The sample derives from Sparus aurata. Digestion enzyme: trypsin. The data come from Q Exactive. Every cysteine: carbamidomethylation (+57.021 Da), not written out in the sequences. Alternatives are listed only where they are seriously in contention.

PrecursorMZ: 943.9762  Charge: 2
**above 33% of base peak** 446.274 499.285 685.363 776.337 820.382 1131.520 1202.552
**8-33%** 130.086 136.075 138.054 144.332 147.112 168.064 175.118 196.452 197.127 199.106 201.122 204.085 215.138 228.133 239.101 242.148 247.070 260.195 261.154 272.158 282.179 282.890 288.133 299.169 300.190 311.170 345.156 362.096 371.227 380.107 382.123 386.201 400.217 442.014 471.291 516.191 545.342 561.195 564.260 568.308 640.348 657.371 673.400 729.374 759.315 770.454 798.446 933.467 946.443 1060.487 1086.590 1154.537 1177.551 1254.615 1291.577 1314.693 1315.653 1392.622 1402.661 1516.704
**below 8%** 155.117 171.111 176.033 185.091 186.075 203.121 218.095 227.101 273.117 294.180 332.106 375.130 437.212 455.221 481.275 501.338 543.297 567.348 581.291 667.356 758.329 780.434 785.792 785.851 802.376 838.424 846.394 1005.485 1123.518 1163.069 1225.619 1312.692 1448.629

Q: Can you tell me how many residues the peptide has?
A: The peptide has 19 residues.

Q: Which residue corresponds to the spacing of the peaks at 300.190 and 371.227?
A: The interval measures 71.037 and matches alanine (A), residue mass 71.037.

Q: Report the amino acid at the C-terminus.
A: Lysine, symbol K.

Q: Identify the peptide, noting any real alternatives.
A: VSLANSLAANGLPDSTDNK
Estimated confidence: 99%

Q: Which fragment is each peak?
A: 130.086 = y1-NH3, 147.112 = y1, 261.154 = y2, 272.158 = int SLA, 273.117 = int ANS, 282.179 = b3-H2O, 299.169 = int LAN, 300.190 = b3, 371.227 = b4, 386.201 = int SLAN, 516.191 = int PDSTD, 564.260 = y5, 758.329 = y7-H2O, 759.315 = y7-NH3, 776.337 = y7, 946.443 = y9, 1060.487 = y10, 1131.520 = y11, 1202.552 = y12, 1315.653 = y13, 1402.661 = y14, 1516.704 = y15

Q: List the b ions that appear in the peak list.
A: b3 and b4.

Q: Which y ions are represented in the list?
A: y1, y2, y5, y7, y9, y10, y11, y12, y13, y14 and y15.

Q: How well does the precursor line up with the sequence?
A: Referenced to the computed m/z of 943.9763, the error is -0.2 ppm.

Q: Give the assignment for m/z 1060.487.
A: m/z 1060.487 represents y10, namely the last 10 residues (NGLPDSTDNK), charge 1+.